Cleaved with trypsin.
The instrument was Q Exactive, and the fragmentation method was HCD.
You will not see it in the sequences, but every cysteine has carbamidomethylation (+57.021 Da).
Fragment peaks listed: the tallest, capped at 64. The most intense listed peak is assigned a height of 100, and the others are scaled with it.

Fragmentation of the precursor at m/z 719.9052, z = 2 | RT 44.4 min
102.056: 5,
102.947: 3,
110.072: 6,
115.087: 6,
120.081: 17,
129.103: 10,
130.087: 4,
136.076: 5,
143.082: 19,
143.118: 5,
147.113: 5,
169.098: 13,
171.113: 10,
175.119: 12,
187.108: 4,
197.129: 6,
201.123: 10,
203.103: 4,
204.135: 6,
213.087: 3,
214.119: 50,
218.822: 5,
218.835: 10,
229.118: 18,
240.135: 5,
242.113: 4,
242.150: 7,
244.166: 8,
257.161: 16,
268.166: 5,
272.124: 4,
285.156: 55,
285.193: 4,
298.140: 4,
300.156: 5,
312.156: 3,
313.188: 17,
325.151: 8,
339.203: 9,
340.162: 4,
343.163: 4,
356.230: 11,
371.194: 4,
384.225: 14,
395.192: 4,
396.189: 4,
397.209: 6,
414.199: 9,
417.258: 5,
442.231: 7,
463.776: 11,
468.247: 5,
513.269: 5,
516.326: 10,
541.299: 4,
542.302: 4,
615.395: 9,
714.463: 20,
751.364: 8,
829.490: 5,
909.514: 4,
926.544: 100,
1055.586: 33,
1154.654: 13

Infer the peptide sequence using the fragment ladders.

Precursor m/z = 719.9052, charge = 2+, neutral mass = 1437.796 Da.

The y ions, taken from the C-terminus, build up from water plus a proton (19.018):
y1 175.119: +156.101 = R
y 417.258: +242.139 = a mass that would fit E + L/I, or K + N
y 516.326: +99.068 = V
y 615.395: +99.069 = V
y 714.463: +99.068 = V
y 829.490: +115.027 = D
y 926.544: +97.054 = P
y 1055.586: +129.042 = E
y 1154.654: +99.068 = V
Remainder from the last y ion to MH+: 284.15 = a mass that would fit Q + R

b series | from N-terminus | start H+ (1.007):
b2 143.082: +142.075 = maybe A + A
b3 214.119: +71.037 = A
b4 285.156: +71.037 = A
b5 384.225: +99.069 = V
b6 513.269: +129.044 = E

Partial sequence: [142.075]AAVEPDVVV[242.139]R.

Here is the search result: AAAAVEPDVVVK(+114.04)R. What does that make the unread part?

Gap 142.075 -> AA (142.074)
Gap 242.139 -> K(+114.04) (242.138)
Its calculated mass is 1437.794 Da, and the precursor gives 1437.796.

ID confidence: confident
Matched peaks: 175.119: y1; 417.258: y2; 516.326: y3; 615.395: y4; 714.463: y5; 829.490: y6; 926.544: y7; 463.776: y7 2+; 1055.586: y8; 1154.654: y9; 143.082: b2; 214.119: b3; 285.156: b4; 384.225: b5; 513.269: b6; 909.514: y7-NH3; 115.087: a2; 257.161: a4; 356.230: a5; 143.118: int AV-CO; 171.113: int AV; 201.123: int VE-CO; 213.087: int PD; 229.118: int VE; 242.150: int AAV; 300.156: int AVE; 312.156: int PDV; 313.188: int AAAV; 371.194: int AAVE; 397.209: int AVEP; 102.056: immonium E